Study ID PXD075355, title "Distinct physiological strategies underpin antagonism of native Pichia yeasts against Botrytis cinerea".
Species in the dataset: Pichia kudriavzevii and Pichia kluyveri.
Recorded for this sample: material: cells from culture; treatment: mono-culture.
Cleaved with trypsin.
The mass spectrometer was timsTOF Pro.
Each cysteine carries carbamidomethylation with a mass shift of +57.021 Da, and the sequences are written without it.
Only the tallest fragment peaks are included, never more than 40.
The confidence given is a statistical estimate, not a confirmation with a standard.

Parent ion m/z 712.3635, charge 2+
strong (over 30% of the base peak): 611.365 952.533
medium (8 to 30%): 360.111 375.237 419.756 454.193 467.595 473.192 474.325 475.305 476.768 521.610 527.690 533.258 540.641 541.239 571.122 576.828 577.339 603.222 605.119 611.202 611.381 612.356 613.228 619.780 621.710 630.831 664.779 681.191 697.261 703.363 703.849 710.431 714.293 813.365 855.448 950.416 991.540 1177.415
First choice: (pyro)-QCSINQVHVLSR (prob. 0.99)
Theoretical neutral mass: 1422.7038 Da
Share of listed intensity explained: 47%
Bond coverage: 7 of 11
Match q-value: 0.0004
Precursor neutral mass: 1422.712 Da
Residues whose order the peaks leave open: Q1-C2, S3-I4, L10-R12
Peak assignments:
  375.237 y3
  611.365 y5
  710.431 y6
  419.756 y7++
  952.533 y8
  476.768 y8++
  576.828 y10++
  714.293 b6
  813.365 b7
  950.416 b8
  697.261 b6-NH3
  703.363 precursor-H2O++
  703.849 precursor-NH3++